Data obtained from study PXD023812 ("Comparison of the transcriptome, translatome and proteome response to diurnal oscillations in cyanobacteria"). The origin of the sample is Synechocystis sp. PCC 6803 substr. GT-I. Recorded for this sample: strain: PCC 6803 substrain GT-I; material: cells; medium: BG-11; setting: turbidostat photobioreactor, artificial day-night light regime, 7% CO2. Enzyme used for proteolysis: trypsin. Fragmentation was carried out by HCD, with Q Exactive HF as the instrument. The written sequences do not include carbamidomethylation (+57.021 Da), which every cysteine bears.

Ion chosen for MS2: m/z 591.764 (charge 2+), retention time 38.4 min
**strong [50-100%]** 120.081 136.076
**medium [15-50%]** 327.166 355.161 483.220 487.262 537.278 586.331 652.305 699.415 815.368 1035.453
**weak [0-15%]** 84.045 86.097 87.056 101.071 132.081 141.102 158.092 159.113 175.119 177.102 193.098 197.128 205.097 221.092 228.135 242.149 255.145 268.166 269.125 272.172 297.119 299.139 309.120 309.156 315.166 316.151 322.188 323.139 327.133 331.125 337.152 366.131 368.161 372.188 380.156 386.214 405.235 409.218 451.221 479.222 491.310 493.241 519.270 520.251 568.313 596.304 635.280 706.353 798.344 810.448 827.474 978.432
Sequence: FGYYDQSFR [near certain, 99%]
Elemental formula: C56H71N13O16
Calculated mass: 1181.5142 Da
Intensity explained: 58%
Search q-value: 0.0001
Organism: Synechocystis sp.
Residues whose order the peaks leave open: none
Fragment assignments: y1 (175.119); y2 (322.188); y3 (409.218); y4 (537.278); y5 (652.305); y6 (815.368); y7 (978.432); y8 (1035.453); b2 (205.097); b3 (368.161); y1-NH3 (158.092); y4-H2O (519.270); y4-NH3 (520.251); y5-NH3 (635.280); y6-NH3 (798.344); a2 (177.102); int. GY-CO (193.098); int. GY (221.092); int. YY-CO (299.139); int. YY (327.133); int. DQS (331.125); immonium Q-NH3 (84.045); immonium Q (101.071); immonium F (120.081); immonium Y (136.076)